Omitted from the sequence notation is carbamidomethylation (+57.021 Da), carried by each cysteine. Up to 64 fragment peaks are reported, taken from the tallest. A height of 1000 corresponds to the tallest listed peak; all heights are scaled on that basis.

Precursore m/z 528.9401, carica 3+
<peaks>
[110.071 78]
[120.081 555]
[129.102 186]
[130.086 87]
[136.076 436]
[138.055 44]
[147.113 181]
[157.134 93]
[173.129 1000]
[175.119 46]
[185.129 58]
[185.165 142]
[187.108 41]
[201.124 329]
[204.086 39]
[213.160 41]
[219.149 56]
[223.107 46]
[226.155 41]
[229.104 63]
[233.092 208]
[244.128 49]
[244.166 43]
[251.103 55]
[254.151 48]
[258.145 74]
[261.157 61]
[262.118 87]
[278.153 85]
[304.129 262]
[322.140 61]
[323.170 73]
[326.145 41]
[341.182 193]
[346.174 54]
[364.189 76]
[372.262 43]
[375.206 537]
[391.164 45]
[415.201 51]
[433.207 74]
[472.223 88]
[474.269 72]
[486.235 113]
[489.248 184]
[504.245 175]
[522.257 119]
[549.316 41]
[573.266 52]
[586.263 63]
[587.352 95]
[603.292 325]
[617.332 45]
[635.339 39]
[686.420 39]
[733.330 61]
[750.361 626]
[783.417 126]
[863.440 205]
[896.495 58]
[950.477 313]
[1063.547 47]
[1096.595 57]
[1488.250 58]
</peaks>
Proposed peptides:
- SLYSAISLFNNPMK: 99%
Calculated mass: 1583.8018 Da
Precursor mass error: -2.1 ppm
Share of listed intensity explained: 78%
Cleavages seen: 11 of 13
Protein: Asporin (Aspn, Q99MQ4)
Position in protein: 335-348
Order taken from the database: S1-L2, S4-A5
Fragment assignments: Imm-F (120.081) | y1-18 (129.102) | y1-17 (130.086) | Imm-Y (136.076) | y1 (147.113) | internal AI-28 (157.134) | a2 (173.129) | internal AI (185.129) | b2 (201.124) | internal YS-28 (223.107) | internal YS-18 (233.092) | internal YS (251.103) | internal LF (261.157) | internal FN (262.118) | y2 (278.153) | internal YSA-18 (304.129) | internal YSA (322.140) | internal NNP (326.145) | b3-18 (346.174) | b3 (364.189) | y3 (375.206) | b4-18 (433.207) | y4-17 (472.223) | y4 (489.248) | b5-18 (504.245) | b5 (522.257) | y5-17 (586.263) | y5 (603.292) | b6-18 (617.332) | b6 (635.339) | y6-17 (733.330) | y6 (750.361) | y7 (863.440) | y8 (950.477)

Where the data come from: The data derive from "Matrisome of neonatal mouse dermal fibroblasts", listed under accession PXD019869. Biological source: Mus musculus. Conditions of this sample: material: extracellular matrix deposited by neonatal dermal fibroblasts; genotype: wild type; extract: decellularized matrix, urea solubilized, deglycosylated, Lys-C/trypsin digest. The digest was prepared with trypsin. Instrument | LTQ Orbitrap Velos.